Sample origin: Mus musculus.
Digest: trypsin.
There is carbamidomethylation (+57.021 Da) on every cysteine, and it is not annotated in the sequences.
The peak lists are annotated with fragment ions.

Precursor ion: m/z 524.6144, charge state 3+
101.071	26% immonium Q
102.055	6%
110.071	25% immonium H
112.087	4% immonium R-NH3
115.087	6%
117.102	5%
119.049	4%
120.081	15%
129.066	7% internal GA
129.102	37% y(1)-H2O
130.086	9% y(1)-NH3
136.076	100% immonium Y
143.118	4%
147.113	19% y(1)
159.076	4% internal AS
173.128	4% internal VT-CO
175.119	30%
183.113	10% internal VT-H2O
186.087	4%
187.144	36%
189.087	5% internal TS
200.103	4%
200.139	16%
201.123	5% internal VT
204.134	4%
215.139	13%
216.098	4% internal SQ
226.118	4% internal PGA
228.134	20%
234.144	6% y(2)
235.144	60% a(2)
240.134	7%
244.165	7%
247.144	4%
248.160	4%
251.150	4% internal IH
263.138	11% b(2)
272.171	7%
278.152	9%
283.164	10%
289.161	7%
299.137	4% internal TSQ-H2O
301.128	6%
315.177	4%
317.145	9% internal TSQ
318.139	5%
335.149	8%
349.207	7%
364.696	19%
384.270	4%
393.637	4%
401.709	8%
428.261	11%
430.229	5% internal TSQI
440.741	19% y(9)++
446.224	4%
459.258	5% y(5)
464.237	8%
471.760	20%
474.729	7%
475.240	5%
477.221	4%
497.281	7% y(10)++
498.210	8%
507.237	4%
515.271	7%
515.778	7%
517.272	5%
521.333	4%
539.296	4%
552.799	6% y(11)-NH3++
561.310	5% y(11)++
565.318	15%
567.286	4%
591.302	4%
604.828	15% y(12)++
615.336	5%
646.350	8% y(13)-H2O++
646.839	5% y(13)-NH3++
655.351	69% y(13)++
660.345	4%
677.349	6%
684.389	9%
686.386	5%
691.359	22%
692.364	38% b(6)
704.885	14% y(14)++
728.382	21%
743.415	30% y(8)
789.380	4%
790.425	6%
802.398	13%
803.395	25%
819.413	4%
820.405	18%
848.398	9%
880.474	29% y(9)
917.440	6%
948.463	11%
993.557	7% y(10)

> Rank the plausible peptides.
{"YVTSQIHGARPGASK": "99%"}

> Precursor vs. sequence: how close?
The calculated m/z equals 524.6145; accordingly, the error equals -0.1 ppm.

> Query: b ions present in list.
b2 and b6.

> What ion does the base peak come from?
m/z 136.076 represents immonium Y, namely the immonium ion of tyrosine.